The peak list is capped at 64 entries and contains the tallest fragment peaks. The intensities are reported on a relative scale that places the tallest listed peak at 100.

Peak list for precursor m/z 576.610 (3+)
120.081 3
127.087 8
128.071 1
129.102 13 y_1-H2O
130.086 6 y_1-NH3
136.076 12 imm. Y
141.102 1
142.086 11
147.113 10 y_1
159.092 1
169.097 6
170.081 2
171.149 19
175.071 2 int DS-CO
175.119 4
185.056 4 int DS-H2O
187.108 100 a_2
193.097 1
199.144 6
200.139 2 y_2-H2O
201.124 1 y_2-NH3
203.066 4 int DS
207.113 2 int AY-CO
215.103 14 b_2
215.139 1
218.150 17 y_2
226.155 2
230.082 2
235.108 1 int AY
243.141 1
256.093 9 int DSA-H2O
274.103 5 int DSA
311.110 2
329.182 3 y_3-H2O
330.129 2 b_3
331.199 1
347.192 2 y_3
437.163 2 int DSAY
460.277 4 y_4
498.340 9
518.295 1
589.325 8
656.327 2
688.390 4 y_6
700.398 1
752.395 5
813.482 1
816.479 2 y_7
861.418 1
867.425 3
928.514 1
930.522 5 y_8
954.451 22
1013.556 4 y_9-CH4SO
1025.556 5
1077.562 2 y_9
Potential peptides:
* DVDSAYM[+15.9949]NKVELQ[+0.9840]AK: high
Modifications: oxidation on M7 and deamidation on Q13
Elemental formula: C73H118N18O28S
Calculated monoisotopic mass: 1726.8084 Da
Matched intensity: 64%
Backbone bonds with an ion: 10 of 14
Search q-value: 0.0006
Residues whose order the peaks leave open: D1-V2, S4-Y6, V10-E11

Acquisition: This sample is of Synechococcus elongatus PCC 7942 = FACHB-805 origin. Recorded for this sample: strain: PCC 7942; material: cells; genotype: sucrose export strain (CscB-SPS); extract: streptavidin-enriched biotinylated proteins; comparison: RpaA-APEX2 bait versus parent strain without fusion. Protease used: trypsin. Instrument used: Q Exactive. Peaks come from MaxQuant's processed lists, in which most multiply charged fragments are given as 1+.